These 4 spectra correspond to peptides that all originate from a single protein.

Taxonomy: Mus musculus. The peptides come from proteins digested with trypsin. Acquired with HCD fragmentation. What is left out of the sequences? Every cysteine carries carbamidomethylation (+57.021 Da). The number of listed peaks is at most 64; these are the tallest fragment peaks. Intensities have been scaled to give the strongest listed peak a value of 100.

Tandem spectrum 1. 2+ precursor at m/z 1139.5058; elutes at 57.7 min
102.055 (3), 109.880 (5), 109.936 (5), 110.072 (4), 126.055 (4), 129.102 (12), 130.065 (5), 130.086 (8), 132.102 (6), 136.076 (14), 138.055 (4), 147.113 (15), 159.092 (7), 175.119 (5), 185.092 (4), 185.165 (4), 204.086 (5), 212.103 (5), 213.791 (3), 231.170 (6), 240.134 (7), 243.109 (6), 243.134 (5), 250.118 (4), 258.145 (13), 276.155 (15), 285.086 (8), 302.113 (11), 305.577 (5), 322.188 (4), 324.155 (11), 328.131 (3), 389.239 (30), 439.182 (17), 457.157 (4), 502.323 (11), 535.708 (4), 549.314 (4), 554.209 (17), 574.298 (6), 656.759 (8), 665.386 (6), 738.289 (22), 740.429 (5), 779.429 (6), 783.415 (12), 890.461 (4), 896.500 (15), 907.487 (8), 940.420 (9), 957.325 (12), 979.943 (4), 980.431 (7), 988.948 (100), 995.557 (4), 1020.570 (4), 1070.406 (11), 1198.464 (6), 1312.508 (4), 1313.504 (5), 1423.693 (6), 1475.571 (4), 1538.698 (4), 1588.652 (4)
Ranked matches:
1. WDPPEDDGGCEIQNYILEK (confidence 99%)
Assignments: E immonium 102.055, y1-H2O 129.102, y1-NH3 130.086, Y immonium 136.076, y1 147.113, W immonium 159.092, internal-QN 243.109, internal-EI 243.134, y2-H2O 258.145, y2 276.155, b2 302.113, internal-PPE 324.155, y3 389.239, internal-DPPE 439.182, internal-PEDD 457.157, y4 502.323, internal-PPEDD 554.209, y5 665.386, y6 779.429, y7-NH3 890.461, y7 907.487, y16²⁺ 940.420, y17-H2O²⁺ 979.943, y17-NH3²⁺ 980.431, y17²⁺ 988.948, y8 1020.570, y12 1423.693

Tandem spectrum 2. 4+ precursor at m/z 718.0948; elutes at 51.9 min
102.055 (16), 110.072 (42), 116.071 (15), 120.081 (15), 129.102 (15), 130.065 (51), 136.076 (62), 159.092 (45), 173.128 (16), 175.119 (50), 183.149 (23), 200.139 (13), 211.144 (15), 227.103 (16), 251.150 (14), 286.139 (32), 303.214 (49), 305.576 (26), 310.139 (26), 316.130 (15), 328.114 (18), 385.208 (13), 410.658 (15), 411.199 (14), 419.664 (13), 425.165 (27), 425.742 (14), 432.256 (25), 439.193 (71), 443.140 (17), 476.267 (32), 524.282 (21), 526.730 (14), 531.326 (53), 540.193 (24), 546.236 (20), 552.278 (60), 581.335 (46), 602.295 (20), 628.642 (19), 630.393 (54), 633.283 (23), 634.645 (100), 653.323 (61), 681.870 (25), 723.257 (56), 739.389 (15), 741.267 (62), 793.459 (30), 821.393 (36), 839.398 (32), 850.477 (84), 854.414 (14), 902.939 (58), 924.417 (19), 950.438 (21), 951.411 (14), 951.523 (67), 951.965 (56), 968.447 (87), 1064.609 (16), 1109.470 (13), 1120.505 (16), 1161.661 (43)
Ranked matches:
1. DSVHLTWEPPDDDGGSPLTGYVVEKR (confidence 99%)
Assignments: E immonium 102.055, H immonium 110.072, Y immonium 136.076, W immonium 159.092, y1 175.119, internal-PL-CO 183.149, internal-PL 211.144, internal-EP 227.103, internal-HL 251.150, y2 303.214, internal-PPD 310.139, internal-WE 316.130, internal-PDD 328.114, b7-H2O²⁺ 411.199, internal-PPDD 425.165, y7²⁺ 425.742, y3 432.256, b4 439.193, internal-PDDD 443.140, y8²⁺ 476.267, a5 524.282, y4 531.326, internal-PPDDD 540.193, b5 552.278, y10²⁺ 581.335, y17³⁺ 602.295, y5 630.393, y18³⁺ 634.645, b6 653.323, y13²⁺ 681.870, y14²⁺ 739.389, y6 793.459, b7-H2O 821.393, b7 839.398, y7 850.477, y16²⁺ 854.414, y17²⁺ 902.939, b8-H2O 950.438, y8 951.523, b8 968.447, y9 1064.609, y10 1161.661

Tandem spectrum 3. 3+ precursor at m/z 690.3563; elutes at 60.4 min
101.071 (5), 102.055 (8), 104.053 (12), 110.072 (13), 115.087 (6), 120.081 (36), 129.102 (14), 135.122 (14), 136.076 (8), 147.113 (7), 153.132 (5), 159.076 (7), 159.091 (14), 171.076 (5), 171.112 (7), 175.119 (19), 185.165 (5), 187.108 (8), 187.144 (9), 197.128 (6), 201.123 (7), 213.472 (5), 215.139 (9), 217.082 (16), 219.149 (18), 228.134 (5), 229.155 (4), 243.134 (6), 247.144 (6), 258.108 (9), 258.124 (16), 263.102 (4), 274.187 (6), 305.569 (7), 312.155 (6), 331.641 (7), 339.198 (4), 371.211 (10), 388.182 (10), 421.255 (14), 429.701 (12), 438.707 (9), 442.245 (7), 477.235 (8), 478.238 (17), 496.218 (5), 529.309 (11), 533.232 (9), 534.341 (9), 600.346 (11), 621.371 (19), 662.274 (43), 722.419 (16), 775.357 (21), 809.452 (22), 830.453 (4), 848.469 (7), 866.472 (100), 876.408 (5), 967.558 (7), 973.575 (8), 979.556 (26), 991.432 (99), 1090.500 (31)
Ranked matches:
1. RMNMEITDVLGSTSLFVR (confidence 99%)
Assignments: E immonium 102.055, M immonium 104.053, F immonium 120.081, internal-LG 171.112, y1 175.119, internal-IT-CO 187.144, internal-IT-H2O 197.128, internal-SL 201.123, internal-IT 215.139, internal-TD 217.082, internal-FV-CO 219.149, internal-EI 243.134, internal-FV 247.144, y2 274.187, b5²⁺ 331.641, b6²⁺ 388.182, y3 421.255, b7-H2O²⁺ 429.701, b7²⁺ 438.707, b8²⁺ 496.218, b4 533.232, y4 534.341, y5 621.371, b5 662.274, y6 722.419, b6 775.357, y7 809.452, y8-H2O 848.469, y8 866.472, b7 876.408, y9 979.556, b8 991.432, b9 1090.500

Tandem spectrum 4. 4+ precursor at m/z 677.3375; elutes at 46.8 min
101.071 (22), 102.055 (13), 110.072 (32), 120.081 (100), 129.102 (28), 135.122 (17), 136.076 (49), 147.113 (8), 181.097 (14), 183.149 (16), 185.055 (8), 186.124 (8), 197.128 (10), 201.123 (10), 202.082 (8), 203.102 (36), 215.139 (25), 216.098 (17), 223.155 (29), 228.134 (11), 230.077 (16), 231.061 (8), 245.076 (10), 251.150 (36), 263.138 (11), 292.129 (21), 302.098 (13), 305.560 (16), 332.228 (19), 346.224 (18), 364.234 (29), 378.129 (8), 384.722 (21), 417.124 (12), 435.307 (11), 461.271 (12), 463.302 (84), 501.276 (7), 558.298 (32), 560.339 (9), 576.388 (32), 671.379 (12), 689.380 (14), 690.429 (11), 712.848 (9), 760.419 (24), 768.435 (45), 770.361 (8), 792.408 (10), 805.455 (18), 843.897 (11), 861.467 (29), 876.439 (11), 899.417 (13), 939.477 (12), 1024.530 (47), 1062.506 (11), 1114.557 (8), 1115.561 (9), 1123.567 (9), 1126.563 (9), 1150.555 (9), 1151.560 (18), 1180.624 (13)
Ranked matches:
1. HILVINDSQFDDEGVYTAEVEGKK (confidence 99%)
Assignments: Q immonium 101.071, E immonium 102.055, H immonium 110.072, F immonium 120.081, y1-H2O 129.102, Y immonium 136.076, y1 147.113, internal-GK 186.124, internal-ND-CO 202.082, internal-SQ 216.098, a2 223.155, internal-IN 228.134, internal-ND 230.077, internal-DD 231.061, internal-DE 245.076, b2 251.150, internal-VY 263.138, internal-DEG 302.098, y3 332.228, b3-H2O 346.224, b3 364.234, internal-FDD 378.129, internal-DDEG 417.124, a4 435.307, y4 461.271, b4 463.302, y5 560.339, b5 576.388, y6 689.380, b6 690.429, y13²⁺ 712.848, y7 760.419, y14²⁺ 770.361, b7 805.455, y15²⁺ 843.897, y8 861.467, y16-NH3²⁺ 899.417, y9 1024.530, y11 1180.624

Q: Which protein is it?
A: Titin (Ttn, A2ASS6).